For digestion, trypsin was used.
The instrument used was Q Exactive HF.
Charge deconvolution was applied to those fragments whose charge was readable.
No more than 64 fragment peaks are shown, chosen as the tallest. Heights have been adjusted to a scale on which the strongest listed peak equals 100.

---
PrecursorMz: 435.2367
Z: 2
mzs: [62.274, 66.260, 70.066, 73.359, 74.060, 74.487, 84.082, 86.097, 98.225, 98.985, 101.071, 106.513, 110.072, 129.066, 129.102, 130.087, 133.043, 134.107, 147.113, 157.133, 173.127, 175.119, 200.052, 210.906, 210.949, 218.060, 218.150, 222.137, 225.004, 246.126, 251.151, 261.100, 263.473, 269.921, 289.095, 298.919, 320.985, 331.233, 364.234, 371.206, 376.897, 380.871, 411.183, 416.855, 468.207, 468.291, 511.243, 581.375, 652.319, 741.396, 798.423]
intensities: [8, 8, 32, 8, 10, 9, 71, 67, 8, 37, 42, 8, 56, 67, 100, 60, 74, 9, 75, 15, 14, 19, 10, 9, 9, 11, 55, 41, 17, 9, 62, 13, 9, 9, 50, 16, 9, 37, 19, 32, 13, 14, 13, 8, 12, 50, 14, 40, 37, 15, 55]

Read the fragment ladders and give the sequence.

Precursor neutral mass is 868.459 Da (m/z 435.2367, charge state 2+).

y ladder (C-terminus first), start = water + proton (19.018):
y1 147.113: +128.095 = K
y2 218.150: +71.037 = A
y3 331.233: +113.083 = L/I
y4 468.291: +137.058 = H
y5 581.375: +113.084 = L/I
y6 741.396: +160.021 = C(+57.02)
y7 798.423: +57.027 = G
Step from the final y ion to the whole peptide (MH+): 71.04 = A

b ions: N-terminus first, starting mass one proton (1.007):
b? 129.066: +128.059 = maybe Q, or A + G; order not shown
b? 289.095: +160.029 = C(+57.02)
b? 652.319: +363.224 = an unresolved gap
Final b -> MH+ less water: 199.14 = maybe A + K; order not shown

matched_peptide = AGC[+57.0215]IHLAK; calculated_mass = 868.459 Da. The steps do not tell L from I, so the letters chosen there are not shown by the ladders.

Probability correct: 0.99
Fragment ions:
147.113 y1
218.150 y2
331.233 y3
468.291 y4
581.375 y5
741.396 y6
371.206 y6²⁺
798.423 y7
129.066 b2
289.095 b3
652.319 b6
129.102 y1-H2O
130.087 y1-NH3
101.071 a2
261.100 a3
218.060 internal GC[+57.0215]
251.151 internal IH
364.234 internal IHL
84.082 imm(K-NH3)
86.097 imm(L/I)
110.072 imm(H)
133.043 imm(C(cam))